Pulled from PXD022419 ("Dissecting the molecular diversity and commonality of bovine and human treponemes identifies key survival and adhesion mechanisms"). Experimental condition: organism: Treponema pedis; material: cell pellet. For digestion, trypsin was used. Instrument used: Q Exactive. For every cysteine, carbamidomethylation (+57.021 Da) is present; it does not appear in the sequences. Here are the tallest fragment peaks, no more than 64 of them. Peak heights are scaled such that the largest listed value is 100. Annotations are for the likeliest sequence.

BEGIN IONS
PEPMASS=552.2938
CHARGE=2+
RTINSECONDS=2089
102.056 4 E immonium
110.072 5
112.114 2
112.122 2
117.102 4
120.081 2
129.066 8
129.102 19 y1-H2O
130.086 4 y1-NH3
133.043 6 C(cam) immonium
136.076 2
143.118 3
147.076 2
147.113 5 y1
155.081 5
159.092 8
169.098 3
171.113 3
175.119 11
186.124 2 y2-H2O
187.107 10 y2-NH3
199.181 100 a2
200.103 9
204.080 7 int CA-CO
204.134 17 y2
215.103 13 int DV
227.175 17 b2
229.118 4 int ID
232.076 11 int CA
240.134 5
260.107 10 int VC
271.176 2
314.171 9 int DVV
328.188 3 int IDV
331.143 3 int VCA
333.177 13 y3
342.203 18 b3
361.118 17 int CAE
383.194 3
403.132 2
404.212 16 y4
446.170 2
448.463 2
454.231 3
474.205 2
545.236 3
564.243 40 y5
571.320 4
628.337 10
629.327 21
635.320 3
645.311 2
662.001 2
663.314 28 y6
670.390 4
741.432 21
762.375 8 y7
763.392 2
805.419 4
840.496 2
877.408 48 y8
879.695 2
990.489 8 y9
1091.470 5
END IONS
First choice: IIDVVCAEGK
Match probability: 99%
Modified residues: only the fixed ones
Molecular formula: C47H82N12O16S
Intensity explained: 72%
Bond coverage: 9 of 9
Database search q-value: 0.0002
Protein match: methylaspartate ammonia-lyase (TPE_1176, S6A3L3)
Location: 3-12
Neutral mass: 1102.573 Da
Order taken from the database: none